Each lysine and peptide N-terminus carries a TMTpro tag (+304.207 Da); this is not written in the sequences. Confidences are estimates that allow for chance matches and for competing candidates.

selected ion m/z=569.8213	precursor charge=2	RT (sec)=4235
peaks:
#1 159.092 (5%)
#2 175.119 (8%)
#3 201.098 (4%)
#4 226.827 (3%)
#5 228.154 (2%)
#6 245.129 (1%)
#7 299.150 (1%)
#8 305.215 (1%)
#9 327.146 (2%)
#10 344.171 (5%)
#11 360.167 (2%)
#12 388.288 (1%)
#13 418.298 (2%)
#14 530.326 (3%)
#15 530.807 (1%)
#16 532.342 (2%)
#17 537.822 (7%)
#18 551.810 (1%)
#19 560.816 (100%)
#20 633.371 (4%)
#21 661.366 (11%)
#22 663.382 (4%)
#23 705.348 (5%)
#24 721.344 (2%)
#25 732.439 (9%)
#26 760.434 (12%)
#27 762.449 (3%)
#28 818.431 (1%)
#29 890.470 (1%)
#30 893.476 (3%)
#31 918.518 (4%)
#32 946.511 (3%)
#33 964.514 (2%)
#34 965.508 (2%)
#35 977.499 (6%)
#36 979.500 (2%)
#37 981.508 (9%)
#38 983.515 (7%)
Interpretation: LGGM[+15.9949]VWR
ID confidence: tentative, 60%
Next best: LGGMVW[+15.9949]R - doubtful, 35%
Assignments for the leading candidate: 560.816 -> prec-18^2+; 760.434 -> b5-18; 661.366 -> b4-18; 175.119 -> y1; 537.822 -> prec-64^2+; 159.092 -> W immonium; 344.171 -> y2-17; 946.511 -> b6-18; 532.342 -> b3; 418.298 -> b1; 721.344 -> y6; 305.215 -> whole tag

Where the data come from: Digestion enzyme: trypsin. The spectra were recorded on Orbitrap Fusion Lumos.